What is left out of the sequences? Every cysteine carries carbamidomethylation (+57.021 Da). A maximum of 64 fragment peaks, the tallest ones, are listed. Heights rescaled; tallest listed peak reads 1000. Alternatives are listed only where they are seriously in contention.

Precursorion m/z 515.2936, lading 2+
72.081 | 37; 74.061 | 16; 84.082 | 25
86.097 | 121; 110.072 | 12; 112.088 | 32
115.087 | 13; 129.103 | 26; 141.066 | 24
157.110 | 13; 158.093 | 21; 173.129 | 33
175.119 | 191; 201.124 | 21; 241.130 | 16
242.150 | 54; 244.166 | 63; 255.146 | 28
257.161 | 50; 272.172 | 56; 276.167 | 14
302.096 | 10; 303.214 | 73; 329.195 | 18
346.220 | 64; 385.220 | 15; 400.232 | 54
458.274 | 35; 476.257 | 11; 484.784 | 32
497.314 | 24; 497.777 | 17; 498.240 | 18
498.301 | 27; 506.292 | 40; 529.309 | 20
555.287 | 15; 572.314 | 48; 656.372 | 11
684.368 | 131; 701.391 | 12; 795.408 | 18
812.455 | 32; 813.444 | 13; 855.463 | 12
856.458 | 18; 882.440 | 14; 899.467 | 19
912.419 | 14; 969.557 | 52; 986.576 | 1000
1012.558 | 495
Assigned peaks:
| m/z | ion |
|---|---|
| 175.119 | y1 |
| 346.220 | y2 |
| 572.314 | y4 |
| 201.124 | b2 |
| 458.274 | b4 |
| 684.368 | b6 |
| 855.463 | b7 |
| 157.110 | y1-H2O |
| 158.093 | y1-NH3 |
| 329.195 | y2-NH3 |
| 555.287 | y4-NH3 |
| 899.467 | y7-NH3 |
| 173.129 | a2 |
| 656.372 | a6 |
| 506.292 | parent-H2O 2+ |
| 74.061 | imm(T) |
| 86.097 | imm(L/I) |
| 112.088 | imm(R-NH3) |
Peptide: LSTRPEK(carb)R
Estimated probability: 90%
Chemical formula: C42H76N16O14
Calculated mass: 1028.5727 Da
Precursor error: -0.0 ppm
Explained intensity: 26%
Cleavages seen: 4 of 7
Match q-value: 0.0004
Precursor neutral mass: 1028.573 Da
Order not shown by the fragments: L1-S2, T3-R4, P5-E6

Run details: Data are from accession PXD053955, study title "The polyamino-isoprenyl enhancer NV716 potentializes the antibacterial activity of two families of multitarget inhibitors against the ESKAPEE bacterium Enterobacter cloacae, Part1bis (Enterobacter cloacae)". Species sampled: Enterobacter cloacae. The sample: strain: ATCC 23355; material: cell lysate; extract: streptavidin enrichment of click-labelled proteins. The proteins were cleaved with trypsin. For these measurements the instrument was Q Exactive Plus. Peaks come from MaxQuant's processed lists, in which most multiply charged fragments are given as 1+.